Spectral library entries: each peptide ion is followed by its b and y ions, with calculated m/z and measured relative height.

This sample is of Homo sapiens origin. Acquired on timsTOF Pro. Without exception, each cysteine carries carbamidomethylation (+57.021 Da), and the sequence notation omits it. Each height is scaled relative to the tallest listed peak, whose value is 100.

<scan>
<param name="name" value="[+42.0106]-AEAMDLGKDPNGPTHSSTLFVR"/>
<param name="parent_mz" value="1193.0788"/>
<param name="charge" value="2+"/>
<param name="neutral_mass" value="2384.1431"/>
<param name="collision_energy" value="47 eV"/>
<peak_mz>314.1347 445.1751 560.2021 673.2861 809.4516 946.5105 973.4295 1576.7061</peak_mz>
<intensity>100 12 75 75 53 26 49 39</intensity>
<label>"b3" "b4" "b5" "b6" "y7" "y8" "b9" "b15"</label>
</scan>

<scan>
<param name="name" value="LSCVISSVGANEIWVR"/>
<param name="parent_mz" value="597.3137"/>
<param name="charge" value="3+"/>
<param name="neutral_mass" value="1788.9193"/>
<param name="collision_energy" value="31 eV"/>
<peak_mz>361.1540 444.2403 460.2224 460.2667 573.3065 573.3508 609.3173 660.3385 702.3933 747.3705 816.4363 887.4734 903.4604 944.4948 1043.5632</peak_mz>
<intensity>67 43 51 49 37 100 42 44 40 96 32 28 28 40 23</intensity>
<label>"b3" "y7++" "b4" "y3" "b5" "y4" "y11++" "b6" "y5" "b7" "y6" "y7" "b9" "y8" "y9"</label>
</scan>

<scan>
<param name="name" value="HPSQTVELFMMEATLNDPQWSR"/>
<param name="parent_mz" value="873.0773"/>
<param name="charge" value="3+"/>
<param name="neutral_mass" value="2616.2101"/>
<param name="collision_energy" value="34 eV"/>
<peak_mz>262.1510 390.1878 446.7298 448.2303 508.2514 520.2640 551.2573 558.7753 585.7842 594.2938 650.3256 651.3045 673.3416 715.8258 751.3444 779.3682 788.3686 801.8682 858.4102 892.4523 902.4115 915.4317 919.9318 972.9451 1015.4955 1039.5208 1116.5432 1148.5405 1170.5612 1301.6017 1316.6229 1501.6814</peak_mz>
<intensity>40 80 38 25 60 62 28 23 80 38 36 45 100 32 33 15 39 33 84 23 42 44 31 23 13 29 25 15 24 23 5 32</intensity>
<label>"y2" "b7++" "b8++" "y3" "y8++" "b9++" "b5" "y9++" "b10++" "y10++" "b6" "b11++" "y5" "b12++" "b13++" "b7" "y6" "b14++" "b15++" "b8" "y7" "b16++" "y15++" "b17++" "y8" "b9" "y9" "y19++" "b10" "b11" "y11" "b13"</label>
</scan>

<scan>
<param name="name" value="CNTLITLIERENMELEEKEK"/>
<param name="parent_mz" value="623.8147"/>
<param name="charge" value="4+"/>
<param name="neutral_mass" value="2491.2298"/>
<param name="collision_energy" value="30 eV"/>
<peak_mz>275.0808 276.1554 376.1285 404.2504 489.2126 533.2930 602.2966 662.3356 703.3444 717.8483 775.4196 782.3696 794.8947 816.4284 838.9116 895.4537 904.4622 945.9775 1002.5195 1149.5457</peak_mz>
<intensity>39 85 39 73 36 40 35 33 31 55 30 23 42 48 61 100 23 86 39 39</intensity>
<label>"b2" "y2" "b3" "y3" "b4" "y4" "b5" "y5" "b6" "y11++" "y6" "y12++" "b13++" "b7" "y13++" "y14++" "y7" "y15++" "y16++" "y9"</label>
</scan>

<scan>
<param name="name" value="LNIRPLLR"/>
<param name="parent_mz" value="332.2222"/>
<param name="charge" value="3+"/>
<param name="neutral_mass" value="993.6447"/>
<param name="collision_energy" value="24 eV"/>
<peak_mz>288.2030 327.7241 384.2661 401.2871 441.2876 498.3398 594.3722 707.4563</peak_mz>
<intensity>78 100 29 23 51 73 66 62</intensity>
<label>"y2" "y5++" "y6++" "y3" "y7++" "y4" "b5" "b6"</label>
</scan>

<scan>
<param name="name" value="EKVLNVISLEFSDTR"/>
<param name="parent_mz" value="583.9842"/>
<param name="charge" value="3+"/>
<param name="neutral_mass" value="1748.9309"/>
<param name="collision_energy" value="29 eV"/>
<peak_mz>258.1448 276.1666 357.2133 377.6719 391.1936 398.7500 434.2140 470.2973 478.2256 498.8080 584.3402 625.2940 680.3796 683.4086 754.3366 796.4927 867.4207 883.5247 954.4527 996.6088 1067.5367 1125.6514</peak_mz>
<intensity>28 32 17 43 32 25 37 34 100 37 23 68 7 30 70 18 25 24 37 23 20 19</intensity>
<label>"b2" "y2" "b3" "y6++" "y3" "b7++" "y7++" "b4" "y4" "b9++" "b5" "y5" "b12++" "b6" "y6" "b7" "y7" "b8" "y8" "b9" "y9" "b10"</label>
</scan>

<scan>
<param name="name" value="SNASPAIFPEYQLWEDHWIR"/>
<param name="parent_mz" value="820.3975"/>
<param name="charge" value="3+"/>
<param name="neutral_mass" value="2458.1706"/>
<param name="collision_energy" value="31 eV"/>
<peak_mz>202.0822 273.1194 288.2030 360.1514 457.2041 474.2823 528.2413 577.7907 611.3412 641.3253 726.3682 788.3937 836.3994 855.4108 909.9335 966.4756 1001.9941 1014.4891 1041.4901 1050.5205 1094.0365 1129.5551</peak_mz>
<intensity>46 31 39 57 12 34 38 36 36 78 26 42 36 19 32 53 26 25 28 100 56 37</intensity>
<label>"b2" "b3" "y2" "b4" "b5" "y3" "b6" "y8++" "y4" "b7" "y5" "b8" "y12++" "y6" "y13++" "y14++" "y15++" "b10" "y7" "y16++" "y17++" "y18++"</label>
</scan>

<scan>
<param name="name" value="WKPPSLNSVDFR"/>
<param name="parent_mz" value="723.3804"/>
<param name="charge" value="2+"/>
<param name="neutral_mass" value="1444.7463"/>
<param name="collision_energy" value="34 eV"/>
<peak_mz>315.1815 322.1874 412.2343 536.2827 623.3148 737.3577 850.4418 937.4738 1034.5265 1124.5735 1131.5793</peak_mz>
<intensity>94 100 54 73 77 64 97 57 55 45 60</intensity>
<label>"b2" "y2" "b3" "y4" "y5" "y6" "y7" "y8" "y9" "b10" "y10"</label>
</scan>

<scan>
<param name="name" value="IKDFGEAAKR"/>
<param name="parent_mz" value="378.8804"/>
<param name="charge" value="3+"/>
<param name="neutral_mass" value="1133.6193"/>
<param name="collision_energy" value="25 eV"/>
<peak_mz>287.6690 303.2139 316.1797 357.2133 374.2510 389.7140 445.2881 447.2274 511.2749 574.3307 631.3522 690.3457 761.3828 778.4206 893.4476</peak_mz>
<intensity>66 100 51 48 42 59 43 58 71 38 94 40 28 32 49</intensity>
<label>"y5++" "y2" "y6++" "b3" "y3" "y7++" "y4" "y8++" "y9++" "y5" "y6" "b6" "b7" "y7" "y8"</label>
</scan>

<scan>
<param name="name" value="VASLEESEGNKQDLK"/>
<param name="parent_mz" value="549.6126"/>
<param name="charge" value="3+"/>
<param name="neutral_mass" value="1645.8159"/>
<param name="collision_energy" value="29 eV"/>
<peak_mz>260.1969 466.2458 500.2715 503.2824 509.7618 574.2831 631.3774 638.8044 695.3464 738.8625 774.3810 802.4418 1018.5164 1147.5590 1276.6016 1389.6857</peak_mz>
<intensity>56 62 28 62 23 89 55 100 48 54 80 72 38 48 18 5</intensity>
<label>"y2" "y8++" "b5" "y4" "y9++" "y10++" "y5" "y11++" "y12++" "y13++" "y14++" "y7" "y9" "y10" "y11" "y12"</label>
</scan>